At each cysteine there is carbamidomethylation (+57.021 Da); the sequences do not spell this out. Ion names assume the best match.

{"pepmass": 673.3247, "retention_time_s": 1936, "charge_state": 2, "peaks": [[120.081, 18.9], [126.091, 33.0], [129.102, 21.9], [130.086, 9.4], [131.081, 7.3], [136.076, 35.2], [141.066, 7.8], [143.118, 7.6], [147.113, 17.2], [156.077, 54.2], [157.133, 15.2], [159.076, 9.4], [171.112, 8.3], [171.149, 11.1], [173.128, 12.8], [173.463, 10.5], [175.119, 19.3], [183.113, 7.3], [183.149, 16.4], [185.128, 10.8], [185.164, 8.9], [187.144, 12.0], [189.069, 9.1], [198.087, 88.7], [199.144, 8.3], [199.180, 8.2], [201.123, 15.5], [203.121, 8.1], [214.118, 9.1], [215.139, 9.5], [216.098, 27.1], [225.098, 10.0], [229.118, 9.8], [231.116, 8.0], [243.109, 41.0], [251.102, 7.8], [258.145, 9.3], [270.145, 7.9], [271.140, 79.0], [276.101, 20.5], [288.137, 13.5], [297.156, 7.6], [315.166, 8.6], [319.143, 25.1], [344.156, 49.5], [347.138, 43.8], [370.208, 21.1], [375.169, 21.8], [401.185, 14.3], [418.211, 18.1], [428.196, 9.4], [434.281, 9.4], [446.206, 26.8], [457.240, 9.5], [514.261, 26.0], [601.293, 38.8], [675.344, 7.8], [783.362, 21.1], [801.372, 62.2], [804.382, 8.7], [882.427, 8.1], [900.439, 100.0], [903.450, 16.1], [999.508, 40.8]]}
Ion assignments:
131.081	a2
141.066	b2-H2O
143.118	int. GL-CO
156.077	y1
159.076	b2
171.112	int. GL
171.149	int. VV-CO
187.144	int. LT-CO
189.069	int. GM
198.087	b3-H2O
199.144	int. VV
201.123	int. VE-CO
203.121	int. MV-CO
215.139	int. LT
216.098	b3
225.098	y2-H2O
229.118	int. VE
231.116	int. MV
243.109	y2
258.145	int. SGL
276.101	int. SGM
288.137	int. GMV
319.143	a4
344.156	y3
347.138	b4
375.169	int. SGMV
418.211	a5
428.196	b5-H2O
446.206	b5
457.240	y4
514.261	y5
601.293	y6
783.362	y8-H2O
801.372	y8
882.427	y9-H2O
900.439	y9
999.508	y10
Peptide call: ASGMVVEASGLTSH
Confidence: firm
Modifications: none | Theoretical neutral mass: 1344.6344 Da | Matched intensity: 67% | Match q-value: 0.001 | Measured neutral mass: 1344.635 Da | Residues whose order the peaks leave open: A1-S2, E7-A8

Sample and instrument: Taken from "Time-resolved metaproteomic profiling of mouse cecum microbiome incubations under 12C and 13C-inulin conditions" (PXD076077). Proteolysis: trypsin. Setup: Orbitrap Fusion, HCD.